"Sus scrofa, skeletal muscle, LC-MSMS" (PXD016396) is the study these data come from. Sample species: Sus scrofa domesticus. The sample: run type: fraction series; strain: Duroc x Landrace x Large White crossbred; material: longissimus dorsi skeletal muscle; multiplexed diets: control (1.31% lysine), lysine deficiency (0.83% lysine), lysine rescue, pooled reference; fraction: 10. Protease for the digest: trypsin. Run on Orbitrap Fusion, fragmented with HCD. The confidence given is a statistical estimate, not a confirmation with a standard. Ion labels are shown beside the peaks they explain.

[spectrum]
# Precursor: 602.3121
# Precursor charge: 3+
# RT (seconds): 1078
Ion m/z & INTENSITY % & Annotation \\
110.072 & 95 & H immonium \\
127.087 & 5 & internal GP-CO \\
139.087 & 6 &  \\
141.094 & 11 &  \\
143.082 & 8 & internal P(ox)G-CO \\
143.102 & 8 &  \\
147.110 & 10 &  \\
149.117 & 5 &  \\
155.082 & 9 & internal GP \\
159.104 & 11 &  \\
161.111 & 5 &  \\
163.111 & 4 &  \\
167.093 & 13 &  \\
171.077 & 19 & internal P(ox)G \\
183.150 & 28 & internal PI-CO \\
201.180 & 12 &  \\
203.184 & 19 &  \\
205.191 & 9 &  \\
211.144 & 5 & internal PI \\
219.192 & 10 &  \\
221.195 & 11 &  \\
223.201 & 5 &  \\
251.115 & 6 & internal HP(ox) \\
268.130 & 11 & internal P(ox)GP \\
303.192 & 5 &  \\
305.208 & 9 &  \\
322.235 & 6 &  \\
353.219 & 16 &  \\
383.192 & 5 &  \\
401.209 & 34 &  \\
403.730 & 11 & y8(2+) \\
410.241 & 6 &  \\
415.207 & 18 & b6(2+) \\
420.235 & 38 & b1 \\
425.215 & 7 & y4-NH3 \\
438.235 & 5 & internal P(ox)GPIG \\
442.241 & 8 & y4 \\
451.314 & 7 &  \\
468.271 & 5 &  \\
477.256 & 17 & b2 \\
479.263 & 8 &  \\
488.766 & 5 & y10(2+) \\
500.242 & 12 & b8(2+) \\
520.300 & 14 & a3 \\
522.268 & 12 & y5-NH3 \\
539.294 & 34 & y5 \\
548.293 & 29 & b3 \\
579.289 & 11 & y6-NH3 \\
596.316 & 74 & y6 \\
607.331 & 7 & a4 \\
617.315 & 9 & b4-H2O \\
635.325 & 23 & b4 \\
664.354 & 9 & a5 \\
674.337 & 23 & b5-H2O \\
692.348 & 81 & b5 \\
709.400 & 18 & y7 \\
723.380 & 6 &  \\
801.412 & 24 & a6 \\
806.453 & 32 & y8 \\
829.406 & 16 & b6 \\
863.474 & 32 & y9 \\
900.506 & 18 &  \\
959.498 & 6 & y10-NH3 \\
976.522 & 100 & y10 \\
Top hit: (itraq8)-DGASGHP(ox)GPIGPP(ox)GPR, probability 0.70